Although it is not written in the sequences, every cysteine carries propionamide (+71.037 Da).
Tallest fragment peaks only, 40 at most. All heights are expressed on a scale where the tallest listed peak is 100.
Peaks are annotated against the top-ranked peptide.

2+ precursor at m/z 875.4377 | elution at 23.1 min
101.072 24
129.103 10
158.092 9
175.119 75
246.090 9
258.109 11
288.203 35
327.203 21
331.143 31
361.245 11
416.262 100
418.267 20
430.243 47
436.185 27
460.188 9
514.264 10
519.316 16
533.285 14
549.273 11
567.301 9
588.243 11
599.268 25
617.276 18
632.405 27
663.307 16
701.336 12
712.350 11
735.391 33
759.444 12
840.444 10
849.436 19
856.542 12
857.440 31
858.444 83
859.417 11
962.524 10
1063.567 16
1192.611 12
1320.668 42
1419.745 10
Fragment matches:
- 175.119: y1 +R
- 430.243: y4 +PSA
- 567.301: y5 +H
- 735.391: y7 +PA
- 849.436: y8 +N
- 962.524: y9 +L
- 1063.567: y10 +T
- 1192.611: y11 +E
- 1320.668: y13 +GA
- 1419.745: y14 +V
- 331.143: b3 +MAQ
- 158.092: y1-17
- 258.109: GAE internal
- 101.072: imm Q
Plausible peptides:
- MAQVGAETLNPAHPSAR: near certain
Monoisotopic mass: 1748.8628 Da
Precursor error: -1.1 ppm
Bonds covered: 10 of 16
Residues whose order the peaks leave open: M1-Q3, G5-A6, P11-A12, P14-A16

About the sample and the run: Proteolytic enzyme: trypsin. Acquisition instrument: Q Exactive.